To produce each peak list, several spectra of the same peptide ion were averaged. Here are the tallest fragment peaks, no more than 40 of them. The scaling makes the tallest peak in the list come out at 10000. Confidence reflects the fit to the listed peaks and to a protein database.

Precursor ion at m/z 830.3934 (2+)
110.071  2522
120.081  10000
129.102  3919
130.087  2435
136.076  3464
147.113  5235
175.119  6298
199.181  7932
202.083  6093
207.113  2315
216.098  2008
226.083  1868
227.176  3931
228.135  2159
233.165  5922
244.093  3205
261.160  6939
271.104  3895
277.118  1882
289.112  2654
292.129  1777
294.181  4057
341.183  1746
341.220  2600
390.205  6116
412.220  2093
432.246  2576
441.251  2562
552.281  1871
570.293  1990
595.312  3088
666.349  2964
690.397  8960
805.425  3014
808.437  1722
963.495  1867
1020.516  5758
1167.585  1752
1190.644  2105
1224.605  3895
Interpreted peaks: y1 at 175.12, y6 at 690.40, y7 at 805.43, y9 at 963.50, y10 at 1020.52, y11 at 1167.59, y12 at 1224.61, b2 at 202.08, b3 at 289.11, b3-H2O at 271.10, int(GGT) at 216.10, int(SFG) at 292.13, imm F at 120.08
ID: SNSFGFGGTN[+0.9840]ATLVMR (99%)
Modified residues: deamidation on N10
Chemical formula: C71H110N20O24S
Theoretical neutral mass: 1658.7723 Da
Organism: Escherichia coli

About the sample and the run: Source organism: Escherichia coli. Peptide fragmentation: HCD.